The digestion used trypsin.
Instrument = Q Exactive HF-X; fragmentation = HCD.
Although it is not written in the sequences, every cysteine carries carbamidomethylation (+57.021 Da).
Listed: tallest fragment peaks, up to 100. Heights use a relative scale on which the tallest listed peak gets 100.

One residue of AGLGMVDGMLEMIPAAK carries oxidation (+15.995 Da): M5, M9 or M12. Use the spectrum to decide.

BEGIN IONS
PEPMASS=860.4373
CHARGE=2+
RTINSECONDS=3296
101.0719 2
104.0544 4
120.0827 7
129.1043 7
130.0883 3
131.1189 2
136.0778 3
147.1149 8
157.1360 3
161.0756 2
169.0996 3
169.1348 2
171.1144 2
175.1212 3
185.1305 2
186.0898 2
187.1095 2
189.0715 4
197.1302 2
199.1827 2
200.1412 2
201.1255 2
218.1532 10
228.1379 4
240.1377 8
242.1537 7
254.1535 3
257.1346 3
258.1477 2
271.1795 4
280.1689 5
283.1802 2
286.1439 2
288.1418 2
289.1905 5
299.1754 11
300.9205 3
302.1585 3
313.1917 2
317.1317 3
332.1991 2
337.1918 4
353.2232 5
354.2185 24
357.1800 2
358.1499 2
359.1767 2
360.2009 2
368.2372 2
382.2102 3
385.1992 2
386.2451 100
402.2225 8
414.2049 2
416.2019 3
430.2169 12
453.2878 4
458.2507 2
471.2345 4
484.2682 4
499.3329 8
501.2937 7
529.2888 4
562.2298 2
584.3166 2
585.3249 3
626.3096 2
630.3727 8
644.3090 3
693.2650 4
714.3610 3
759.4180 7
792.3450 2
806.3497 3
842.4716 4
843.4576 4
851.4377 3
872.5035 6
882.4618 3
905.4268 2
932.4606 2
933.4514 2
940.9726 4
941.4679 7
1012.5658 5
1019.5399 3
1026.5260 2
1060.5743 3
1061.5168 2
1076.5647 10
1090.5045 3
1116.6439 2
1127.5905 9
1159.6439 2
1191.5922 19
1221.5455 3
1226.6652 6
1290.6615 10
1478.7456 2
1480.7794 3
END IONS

The site that agrees with y6 at 630.3727, y7 at 759.4180 and y8 at 872.5035 is M9 and not M12. It is M9, and not M5, that fits b5 at 430.2169, y11 at 1191.5922 and y12 at 1290.6615. The modification is placed on M9, which gives AGLGMVDGM[Oxidation]LEMIPAAK.

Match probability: 99%
Peaks accounted for:
ion	m/z
y1	147.1149
y2	218.1532
y3	289.1905
y4	386.2451
y5	499.3329
y6	630.3727
y7	759.4180
y8	872.5035
y9	1019.5399
y10	1076.5647
y11	1191.5922
y12	1290.6615
b3	242.1537
b4	299.1754
b5	430.2169
b6	529.2888
b11	1090.5045
b12	1221.5455
y1-18	129.1043
y1-17	130.0883
y2-18	200.1412
y2-17	201.1255
y3-18	271.1795
y4-18	368.2372
y10-64	1012.5658
y11-64	1127.5905
y12-64	1226.6652
b7-18	626.3096
a2	101.0719
a5	402.2225
a6	501.2937
parent-18^2	851.4377
GM-28 internal	161.0756
PA internal	169.0996
GL internal	171.1144
GM internal	189.0715
GLG internal	228.1379
PAA internal	240.1377
GMV internal	288.1418
LGM internal	302.1585
IPAA internal	353.2232
EMIP internal	471.2345
imm. M	104.0544